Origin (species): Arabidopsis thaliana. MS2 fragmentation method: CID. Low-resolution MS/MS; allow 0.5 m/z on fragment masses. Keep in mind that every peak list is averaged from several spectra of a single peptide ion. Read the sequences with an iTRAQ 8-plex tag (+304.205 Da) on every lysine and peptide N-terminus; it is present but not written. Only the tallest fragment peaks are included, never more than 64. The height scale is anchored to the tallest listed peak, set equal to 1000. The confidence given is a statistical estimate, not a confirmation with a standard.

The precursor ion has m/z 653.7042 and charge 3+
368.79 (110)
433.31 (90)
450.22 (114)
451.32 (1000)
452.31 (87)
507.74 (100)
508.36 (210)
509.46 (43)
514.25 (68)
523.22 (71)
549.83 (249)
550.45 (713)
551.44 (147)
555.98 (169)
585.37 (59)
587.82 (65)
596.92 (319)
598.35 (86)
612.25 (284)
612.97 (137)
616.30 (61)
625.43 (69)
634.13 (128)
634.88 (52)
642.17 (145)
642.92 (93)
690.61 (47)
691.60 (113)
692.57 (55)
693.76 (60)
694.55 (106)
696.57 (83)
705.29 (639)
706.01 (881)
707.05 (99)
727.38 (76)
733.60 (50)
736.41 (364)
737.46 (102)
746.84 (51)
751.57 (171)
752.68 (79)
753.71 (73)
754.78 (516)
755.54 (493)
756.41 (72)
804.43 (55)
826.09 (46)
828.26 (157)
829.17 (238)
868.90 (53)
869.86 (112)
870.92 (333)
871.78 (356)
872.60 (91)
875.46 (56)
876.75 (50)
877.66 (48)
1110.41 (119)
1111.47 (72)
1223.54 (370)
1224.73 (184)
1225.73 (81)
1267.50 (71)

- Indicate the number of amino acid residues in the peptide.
  Its length is 11 residues.

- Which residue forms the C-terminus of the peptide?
  Lysine, i.e. K.

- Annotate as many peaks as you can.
  y(3)++ (368.79) | b(1) or y(1)-H2O (433.31) | y(1) (451.32) | y(1) 13C (452.31) | y(2) (550.45) | y(2) 13C (551.44) | b(7)++ (555.98) | b(8)++ (612.25) | y(8)++ (634.13) | y(9)++ (690.61) | b(9)-H2O++ (696.57) | b(9)++ (705.29) | y(3) (736.41) | y(3) 13C (737.46) | b(10)++ (754.78) | b(7) (1110.41) | b(7) 13C (1111.47) | b(8) (1223.54) | b(8) 13C (1224.73)

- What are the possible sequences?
  QFLGMNDLWVK (confidence 99%)